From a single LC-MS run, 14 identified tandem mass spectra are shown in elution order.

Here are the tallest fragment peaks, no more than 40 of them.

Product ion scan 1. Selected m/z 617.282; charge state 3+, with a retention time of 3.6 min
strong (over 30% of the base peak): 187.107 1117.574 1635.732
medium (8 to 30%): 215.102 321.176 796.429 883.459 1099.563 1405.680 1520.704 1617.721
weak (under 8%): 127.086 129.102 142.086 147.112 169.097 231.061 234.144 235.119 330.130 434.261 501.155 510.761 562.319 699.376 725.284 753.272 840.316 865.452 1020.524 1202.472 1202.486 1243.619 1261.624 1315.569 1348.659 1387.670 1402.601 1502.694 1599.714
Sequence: DVDDGSGSPHSPHQLSSK - 0.99
Cleavages seen: 15 of 17
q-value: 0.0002
Peak identities:
y1-H2O: 129.102
y1: 147.112
a2: 187.107
b2: 215.102
int(DD): 231.061
y2: 234.144
int(PH): 235.119
y3: 321.176
b3: 330.130
y4: 434.261
y9^2: 510.761
y5: 562.319
y6: 699.376
y7: 796.429
y8-H2O: 865.452
y8: 883.459
y9: 1020.524
y10-H2O: 1099.563
y10: 1117.574
y12-H2O: 1243.619
y12: 1261.624
y13: 1348.659
y14-H2O: 1387.670
y14: 1405.680
y15-H2O: 1502.694
y15: 1520.704
y16-H2O: 1617.721
y16: 1635.732

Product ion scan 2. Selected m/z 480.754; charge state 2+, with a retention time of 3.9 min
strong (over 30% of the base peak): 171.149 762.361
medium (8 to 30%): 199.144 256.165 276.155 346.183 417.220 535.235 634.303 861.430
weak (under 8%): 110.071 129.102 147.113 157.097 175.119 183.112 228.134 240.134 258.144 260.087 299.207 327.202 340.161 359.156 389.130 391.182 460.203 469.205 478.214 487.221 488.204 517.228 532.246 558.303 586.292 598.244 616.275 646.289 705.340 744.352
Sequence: VVGAVGSDEK - 0.99
Cleavages seen: 9 of 9
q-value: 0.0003
Peak identities:
y1-H2O: 129.102
y1: 147.113
int(VG): 157.097
a2: 171.149
b2: 199.144
int(VGA): 228.134
b3: 256.165
y2-H2O: 258.144
int(GSD): 260.087
y2: 276.155
a4: 299.207
b4: 327.202
int(VGSD): 359.156
int(GSDE): 389.130
y3: 391.182
y4-H2O: 460.203
y4: 478.214
y5-H2O: 517.228
y5: 535.235
y6: 634.303
y7: 705.340
y8-H2O: 744.352
y8: 762.361
y9: 861.430

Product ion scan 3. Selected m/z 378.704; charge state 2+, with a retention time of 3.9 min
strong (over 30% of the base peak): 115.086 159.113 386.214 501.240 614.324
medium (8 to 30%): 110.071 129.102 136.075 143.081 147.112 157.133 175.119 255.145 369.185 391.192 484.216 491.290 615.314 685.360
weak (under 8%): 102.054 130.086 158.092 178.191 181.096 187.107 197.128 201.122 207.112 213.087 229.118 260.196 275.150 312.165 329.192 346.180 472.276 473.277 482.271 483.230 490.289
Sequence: AALDGGPR - 0.99
Cleavages seen: 6 of 7
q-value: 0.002
Peak identities:
a2: 115.086
b2: 143.081
y1-NH3: 158.092
y1: 175.119
int(LD-CO): 201.122
int(LD): 229.118
y2-NH3: 255.145
y3-NH3: 312.165
y3: 329.192
y4-NH3: 369.185
y4: 386.214
y5-H2O: 483.230
y5-NH3: 484.216
y5: 501.240
y6: 614.324
y7: 685.360

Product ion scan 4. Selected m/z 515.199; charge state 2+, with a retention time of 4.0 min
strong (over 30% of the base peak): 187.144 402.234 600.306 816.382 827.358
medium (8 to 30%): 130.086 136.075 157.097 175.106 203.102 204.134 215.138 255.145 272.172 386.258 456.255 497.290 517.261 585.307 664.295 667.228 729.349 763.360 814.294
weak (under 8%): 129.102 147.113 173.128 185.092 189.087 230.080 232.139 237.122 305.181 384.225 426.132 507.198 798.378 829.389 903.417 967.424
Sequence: NTFC[Carbamidomethyl]C[Carbamidomethyl]DGR - 0.90
Cleavages seen: 4 of 7
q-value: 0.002
Peak identities:
y2: 232.139
y4: 507.198
y5: 667.228
y6: 814.294

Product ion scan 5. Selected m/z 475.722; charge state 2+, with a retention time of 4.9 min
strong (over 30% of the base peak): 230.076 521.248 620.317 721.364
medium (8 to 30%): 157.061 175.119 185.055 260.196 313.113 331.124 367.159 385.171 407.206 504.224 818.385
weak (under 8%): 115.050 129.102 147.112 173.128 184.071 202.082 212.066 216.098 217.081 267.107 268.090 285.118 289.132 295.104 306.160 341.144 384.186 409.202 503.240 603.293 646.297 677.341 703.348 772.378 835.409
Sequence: NDTVNTMR - 0.99
Cleavages seen: 6 of 7
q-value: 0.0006
Peak identities:
y1: 175.119
a2: 202.082
b2-H2O: 212.066
int(NT): 216.098
int(DT): 217.081
b2: 230.076
y2-NH3: 289.132
y2: 306.160
b3-H2O: 313.113
b3: 331.124
y3: 407.206
y4-H2O: 503.240
y4-NH3: 504.224
y4: 521.248
y5-NH3: 603.293
y5: 620.317
y6-H2O: 703.348
y6: 721.364
y7-H2O: 818.385

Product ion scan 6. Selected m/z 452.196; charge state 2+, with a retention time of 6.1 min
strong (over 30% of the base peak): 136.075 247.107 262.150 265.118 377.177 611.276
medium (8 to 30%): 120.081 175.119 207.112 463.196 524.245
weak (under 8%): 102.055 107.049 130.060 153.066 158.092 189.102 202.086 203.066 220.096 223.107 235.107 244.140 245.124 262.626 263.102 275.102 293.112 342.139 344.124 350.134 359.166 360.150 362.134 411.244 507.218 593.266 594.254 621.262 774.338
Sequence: EYSFDSR - 0.99
Cleavages seen: 6 of 6
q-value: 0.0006
Peak identities:
a1: 102.055
imm(F): 120.081
imm(Y): 136.075
y1-NH3: 158.092
y1: 175.119
int(DS): 203.066
int(SF-CO): 207.112
int(SF): 235.107
y2-H2O: 244.140
y2-NH3: 245.124
y2: 262.150
y4^2: 262.626
int(FD): 263.102
a2: 265.118
b2-H2O: 275.102
b2: 293.112
int(SFD): 350.134
y3-H2O: 359.166
y3-NH3: 360.150
b3-H2O: 362.134
y3: 377.177
y4-NH3: 507.218
y4: 524.245
y5-H2O: 593.266
y5-NH3: 594.254
y5: 611.276
y6: 774.338

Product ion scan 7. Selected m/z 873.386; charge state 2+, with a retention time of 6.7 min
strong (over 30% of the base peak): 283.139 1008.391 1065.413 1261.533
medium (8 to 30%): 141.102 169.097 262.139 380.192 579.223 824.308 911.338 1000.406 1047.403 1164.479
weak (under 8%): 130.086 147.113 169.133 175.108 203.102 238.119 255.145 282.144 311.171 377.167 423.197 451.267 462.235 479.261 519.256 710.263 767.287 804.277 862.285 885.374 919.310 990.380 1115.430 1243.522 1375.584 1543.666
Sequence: TTPANPVGPSGGMSDDDK - 0.99
Cleavages seen: 14 of 17
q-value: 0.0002
Peak identities:
y1-NH3: 130.086
int(PA-CO): 141.102
y1: 147.113
int(PA): 169.097
a2: 175.108
b2: 203.102
y2: 262.139
b3-H2O: 282.144
int(PAN): 283.139
int(NPV): 311.171
y3: 377.167
int(PANP): 380.192
int(PANPV): 479.261
y5: 579.223
y6: 710.263
y7: 767.287
y8: 824.308
y9: 911.338
y10-H2O: 990.380
y10: 1008.391
y11-H2O: 1047.403
y11: 1065.413
y12: 1164.479
y13-H2O: 1243.522
y13: 1261.533
y14: 1375.584
y16: 1543.666

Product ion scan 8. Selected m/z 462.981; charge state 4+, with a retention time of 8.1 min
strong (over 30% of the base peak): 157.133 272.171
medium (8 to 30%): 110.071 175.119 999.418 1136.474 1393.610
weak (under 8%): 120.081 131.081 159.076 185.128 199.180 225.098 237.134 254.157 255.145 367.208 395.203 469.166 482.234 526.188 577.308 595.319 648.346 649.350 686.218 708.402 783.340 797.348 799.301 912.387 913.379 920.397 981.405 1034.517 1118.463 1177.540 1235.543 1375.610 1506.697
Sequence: AISAVHSLLC[Carbamidomethyl]GHDTDPR - 0.90
Cleavages seen: 5 of 16
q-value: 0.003
Peak identities:
imm(H): 110.071
int(SA-CO): 131.081
a2: 157.133
int(SA): 159.076
y1: 175.119
b2: 185.128
int(HS): 225.098
int(VH): 237.134
y2-NH3: 255.145
y2: 272.171
int(SAVH): 395.203
int(HDTD): 469.166
b7-H2O: 648.346
y7: 797.348
y13: 1506.697

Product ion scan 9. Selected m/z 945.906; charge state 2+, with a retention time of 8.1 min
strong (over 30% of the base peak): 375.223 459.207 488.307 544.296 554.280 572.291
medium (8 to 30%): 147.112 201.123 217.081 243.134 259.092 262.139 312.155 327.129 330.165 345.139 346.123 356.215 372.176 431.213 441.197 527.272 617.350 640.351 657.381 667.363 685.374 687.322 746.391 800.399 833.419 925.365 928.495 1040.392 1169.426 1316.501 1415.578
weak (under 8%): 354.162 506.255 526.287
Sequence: TSSSIVFEDSGC[Carbamidomethyl]DNASSK - 0.90
Cleavages seen: 7 of 17
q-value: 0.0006
Peak identities:
y1: 147.112
b4-H2O: 345.139
y5: 506.255
y9: 925.365
y10: 1040.392
y11: 1169.426
y12: 1316.501
y13: 1415.578

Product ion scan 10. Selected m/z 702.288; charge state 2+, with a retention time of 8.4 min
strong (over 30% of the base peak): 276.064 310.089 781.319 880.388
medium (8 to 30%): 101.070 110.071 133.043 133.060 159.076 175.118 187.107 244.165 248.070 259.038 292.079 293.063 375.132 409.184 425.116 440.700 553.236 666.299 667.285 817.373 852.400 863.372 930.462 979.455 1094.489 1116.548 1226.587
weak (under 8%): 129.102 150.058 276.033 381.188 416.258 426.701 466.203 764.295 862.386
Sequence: DVGHGSNNVVDC[Carbamidomethyl]M - 0.99
Cleavages seen: 9 of 12
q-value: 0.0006
Peak identities:
imm(H): 110.071
imm(C(cam)): 133.043
y1: 150.058
a2: 187.107
int(DC[Carbamidomethyl]-CO): 248.070
int(DC[Carbamidomethyl]): 276.064
y2-H2O: 292.079
y2: 310.089
int(VDC[Carbamidomethyl]): 375.132
a4: 381.188
b4: 409.184
y3: 425.116
b9^2: 440.700
b5: 466.203
b6: 553.236
b7: 667.285
b8-NH3: 764.295
b8: 781.319
a9: 852.400
b9-H2O: 862.386
b9-NH3: 863.372
b9: 880.388
b10: 979.455
b11: 1094.489

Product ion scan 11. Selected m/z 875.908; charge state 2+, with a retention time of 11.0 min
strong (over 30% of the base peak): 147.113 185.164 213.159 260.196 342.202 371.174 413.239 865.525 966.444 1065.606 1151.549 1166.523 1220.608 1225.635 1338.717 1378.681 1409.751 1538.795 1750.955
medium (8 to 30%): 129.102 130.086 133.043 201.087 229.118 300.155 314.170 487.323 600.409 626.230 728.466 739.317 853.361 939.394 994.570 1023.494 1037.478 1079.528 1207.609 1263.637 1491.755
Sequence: C[Carbamidomethyl]PLC[Carbamidomethyl]PYAC[Carbamidomethyl]GNLANLK - 0.90
Cleavages seen: 4 of 14
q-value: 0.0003
Peak identities:
y1-H2O: 129.102
y1-NH3: 130.086
a1: 133.043
y1: 147.113
y2: 260.196
b3: 371.174
y11: 1220.608

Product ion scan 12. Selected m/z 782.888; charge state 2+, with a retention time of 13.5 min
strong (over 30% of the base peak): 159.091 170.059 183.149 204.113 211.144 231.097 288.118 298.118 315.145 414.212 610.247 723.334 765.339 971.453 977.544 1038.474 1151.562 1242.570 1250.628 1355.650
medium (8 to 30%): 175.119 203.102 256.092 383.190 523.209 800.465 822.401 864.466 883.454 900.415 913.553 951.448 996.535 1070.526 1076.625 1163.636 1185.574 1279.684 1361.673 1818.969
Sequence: WQVLSEVLSC[Carbamidomethyl]SEK - 0.99
Cleavages seen: 7 of 12
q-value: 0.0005
Peak identities:
imm(W): 159.091
b2-NH3: 298.118
b2: 315.145
b3: 414.212
y5: 610.247
y6: 723.334
y7: 822.401
y8: 951.448
y9: 1038.474
y10: 1151.562
y11: 1250.628
y12-NH3: 1361.673

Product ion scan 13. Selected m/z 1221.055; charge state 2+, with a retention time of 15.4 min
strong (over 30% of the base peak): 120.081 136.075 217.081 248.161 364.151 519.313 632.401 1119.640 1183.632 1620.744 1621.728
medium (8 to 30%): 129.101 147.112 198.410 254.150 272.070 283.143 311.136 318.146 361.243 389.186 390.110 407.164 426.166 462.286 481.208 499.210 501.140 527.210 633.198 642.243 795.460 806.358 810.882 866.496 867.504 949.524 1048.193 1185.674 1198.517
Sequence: TDFYDQC[Carbamidomethyl]NDVGLM[Oxidation]AYLGTITK - 0.99
Cleavages seen: 13 of 20
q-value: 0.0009
Peak identities:
imm(F): 120.081
y1-H2O: 129.101
imm(Y): 136.075
y1: 147.112
b2: 217.081
y2: 248.161
int(FY-CO): 283.143
int(FY): 311.136
int(GLM[Oxidation]): 318.146
y3: 361.243
b3: 364.151
int(GLM[Oxidation]A): 389.186
int(C[Carbamidomethyl]ND): 390.110
int(DFY): 426.166
y4: 462.286
y5: 519.313
b4: 527.210
y6: 632.401
b5: 642.243
y7: 795.460
y8: 866.496
y11-CH4SO: 1119.640
y11: 1183.632

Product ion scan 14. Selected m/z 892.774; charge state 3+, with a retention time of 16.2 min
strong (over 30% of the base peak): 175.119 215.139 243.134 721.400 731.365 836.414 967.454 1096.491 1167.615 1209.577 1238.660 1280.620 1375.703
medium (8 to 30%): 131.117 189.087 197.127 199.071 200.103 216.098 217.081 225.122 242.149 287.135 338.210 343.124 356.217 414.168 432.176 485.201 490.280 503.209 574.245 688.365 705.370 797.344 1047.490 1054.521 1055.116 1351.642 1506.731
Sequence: EILQVGSEDAQMHALFADSFAALGR - 0.90
Cleavages seen: 11 of 24
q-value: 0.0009
Peak identities:
y1: 175.119
a2: 215.139
b2-H2O: 225.122
int(ALG): 242.149
b2: 243.134
b3-H2O: 338.210
b3: 356.217
y13^2: 688.365
y7: 721.400
y8: 836.414
y20^2: 1047.490
y10: 1054.521
y11: 1167.615
y12: 1238.660
y13: 1375.703
y14: 1506.731

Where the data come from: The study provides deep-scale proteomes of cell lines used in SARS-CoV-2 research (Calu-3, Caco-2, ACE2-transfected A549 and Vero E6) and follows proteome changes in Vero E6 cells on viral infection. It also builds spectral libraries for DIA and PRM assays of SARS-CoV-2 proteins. The protease used was trypsin. The mass spectrometer was Orbitrap Fusion Lumos.